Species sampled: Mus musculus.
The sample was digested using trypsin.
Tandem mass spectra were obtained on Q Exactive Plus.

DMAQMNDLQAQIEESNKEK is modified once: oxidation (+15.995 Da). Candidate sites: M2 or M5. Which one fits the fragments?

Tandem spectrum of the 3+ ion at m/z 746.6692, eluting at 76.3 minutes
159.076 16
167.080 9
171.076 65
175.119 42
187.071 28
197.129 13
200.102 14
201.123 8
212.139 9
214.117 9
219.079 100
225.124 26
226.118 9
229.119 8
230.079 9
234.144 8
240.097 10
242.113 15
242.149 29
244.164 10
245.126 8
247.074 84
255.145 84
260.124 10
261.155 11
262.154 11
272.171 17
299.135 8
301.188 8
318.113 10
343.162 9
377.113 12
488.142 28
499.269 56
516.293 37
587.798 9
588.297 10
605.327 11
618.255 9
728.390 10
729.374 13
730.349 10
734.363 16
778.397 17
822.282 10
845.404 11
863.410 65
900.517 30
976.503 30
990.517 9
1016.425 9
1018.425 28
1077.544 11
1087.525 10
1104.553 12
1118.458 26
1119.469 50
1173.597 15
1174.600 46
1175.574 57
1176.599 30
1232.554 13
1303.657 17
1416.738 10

The modification is on M5: DMAQM[Oxidation]NDLQAQIEESNKEK. M5 accounts for b(2) at 247.074 and b(3) at 318.113, which M2 cannot do.

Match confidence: 99%
Peak labels: {"219.08": "a(2)", "247.07": "b(2)", "318.11": "b(3)", "343.16": "internal NDL", "377.11": "internal M[Oxidation]ND", "588.30": "y(10)++", "605.33": "y(5)", "734.36": "y(6)", "822.28": "b(7)", "845.40": "y(7)-H2O", "863.41": "y(7)", "976.50": "y(8)", "1087.53": "y(9)-NH3", "1104.55": "y(9)", "1175.57": "y(10)", "1303.66": "y(11)", "1416.74": "y(12)"}